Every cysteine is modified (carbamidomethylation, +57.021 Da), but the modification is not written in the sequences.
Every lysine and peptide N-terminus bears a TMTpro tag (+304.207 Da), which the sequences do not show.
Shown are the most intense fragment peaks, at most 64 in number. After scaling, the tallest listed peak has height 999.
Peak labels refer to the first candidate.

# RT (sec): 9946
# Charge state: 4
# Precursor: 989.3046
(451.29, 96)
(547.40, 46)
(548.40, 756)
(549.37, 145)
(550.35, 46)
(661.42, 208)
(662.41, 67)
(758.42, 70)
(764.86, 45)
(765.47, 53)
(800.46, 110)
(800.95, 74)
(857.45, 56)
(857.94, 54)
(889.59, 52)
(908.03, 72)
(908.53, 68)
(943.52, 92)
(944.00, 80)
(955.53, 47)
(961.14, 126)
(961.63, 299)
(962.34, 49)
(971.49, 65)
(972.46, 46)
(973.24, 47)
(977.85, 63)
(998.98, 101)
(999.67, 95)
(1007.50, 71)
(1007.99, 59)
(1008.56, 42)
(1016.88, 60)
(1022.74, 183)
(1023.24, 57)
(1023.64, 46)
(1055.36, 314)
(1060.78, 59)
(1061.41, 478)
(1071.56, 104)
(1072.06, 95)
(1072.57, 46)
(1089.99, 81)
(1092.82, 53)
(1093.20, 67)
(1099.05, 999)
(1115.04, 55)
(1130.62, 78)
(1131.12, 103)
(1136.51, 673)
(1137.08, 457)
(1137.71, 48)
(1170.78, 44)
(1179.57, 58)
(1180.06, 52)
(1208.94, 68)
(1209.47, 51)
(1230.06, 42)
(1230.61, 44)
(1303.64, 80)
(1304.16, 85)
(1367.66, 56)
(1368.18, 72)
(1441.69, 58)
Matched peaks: 451.29 y1 +K; 548.40 y2 +P; 661.42 y3 +L; 889.59 y5 +DI; 800.46 b9++; 908.03 b11++ +NT; 1007.50 b13++ +AQ; 1071.56 b14++ +Q; 1115.04 b15++ +S; 1179.57 b16++ +E; 1230.06 b17++ +T; 1304.16 b18++ +F; 1367.66 b19++ +Q; 1022.74 a4; 943.52 b12++ or y6-NH3; 998.98 b13-H2O++ or b13-NH3++; 549.37 y2 13C; 662.41 y3 13C
Best candidate: KVLTYSDLANTAQQSETFQFLADILPK
Estimated probability: 0.99
Modified residues: only the fixed ones; Chemical formula: C162[13C]21H292N36[15N]6O53; Error: -2.0 ppm; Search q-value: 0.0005; Protein match: Chromatin accessibility complex protein 1 (CHRAC1, Q9NRG0); Residues: 70-96; Observed mass: 3953.189 Da; Stretches of unproven order: K1-A9, N10-T11, A12-Q13, F20-A22, D23-I24

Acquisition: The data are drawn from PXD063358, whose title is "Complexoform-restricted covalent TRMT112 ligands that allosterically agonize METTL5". Sample origin: Homo sapiens. The sample: strain: Ramos; material: cells; extract: streptavidin enrichment of probe-labelled proteins (protein-directed ABPP); method: TMT multiplex, MS3, Orbitrap; multiplexed conditions: DMSO or competitors FWG-1A, FWG-1B, FWG-2A, FWG-2B (50 µM, 3 h) followed by alkyne probes FWG-3A, FWG-3B, FWG-4A, FWG-4B (10 µM, 1 h); fraction: 10. Protein cleavage by trypsin. Acquired with CID fragmentation. Fragments were measured at unit resolution, so match them within 0.5 m/z.